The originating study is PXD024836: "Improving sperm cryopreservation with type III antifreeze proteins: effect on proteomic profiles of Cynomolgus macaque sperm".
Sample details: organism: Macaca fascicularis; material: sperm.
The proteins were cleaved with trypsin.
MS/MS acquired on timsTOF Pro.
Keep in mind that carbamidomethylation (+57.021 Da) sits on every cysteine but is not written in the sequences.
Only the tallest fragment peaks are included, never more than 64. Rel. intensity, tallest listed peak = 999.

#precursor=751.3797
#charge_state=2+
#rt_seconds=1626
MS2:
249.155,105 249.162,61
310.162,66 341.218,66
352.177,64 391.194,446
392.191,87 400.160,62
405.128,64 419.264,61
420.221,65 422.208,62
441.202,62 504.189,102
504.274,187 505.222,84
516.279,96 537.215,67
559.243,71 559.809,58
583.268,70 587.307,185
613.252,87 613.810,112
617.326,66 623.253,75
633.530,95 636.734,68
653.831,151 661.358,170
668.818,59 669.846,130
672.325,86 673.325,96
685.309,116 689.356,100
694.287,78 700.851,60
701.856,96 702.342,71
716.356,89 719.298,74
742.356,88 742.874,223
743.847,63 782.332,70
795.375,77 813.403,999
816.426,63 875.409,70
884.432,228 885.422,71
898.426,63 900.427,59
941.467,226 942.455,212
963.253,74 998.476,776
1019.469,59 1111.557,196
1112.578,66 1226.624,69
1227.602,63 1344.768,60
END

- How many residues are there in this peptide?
  It has 16 residues.

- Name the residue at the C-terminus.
  K (lysine).

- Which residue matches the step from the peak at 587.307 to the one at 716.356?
  A residue mass of 129.043, that of glutamate (E), matches the observed gap of 129.049.

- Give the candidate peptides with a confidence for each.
  YLNLGGAPEGPAGTGK [0.99]

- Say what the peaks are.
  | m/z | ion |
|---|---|
| 813.403 | y9 |
| 998.476 | y12 |
| 391.194 | b3 |
| 884.432 | y10 |
| 941.467 | y11 |
| 742.874 | precursor-NH3²⁺ |
| 1111.557 | y13 |
| 504.274 | b4 |
| 587.307 | y7 |
| 661.358 | a7 |
| 669.846 | y15²⁺ |
| 249.155 | a2 |
| 689.356 | b7 |
| 716.356 | y8 |
| 672.325 | b7-NH3 |
| 898.426 | b9-NH3 |

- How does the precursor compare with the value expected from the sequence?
  Calculation gives m/z 751.3859, hence an error of -8.3 ppm.

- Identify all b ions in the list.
  b3, b4 and b7.

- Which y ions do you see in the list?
  y7, y8, y9, y10, y11, y12, y13 and y15.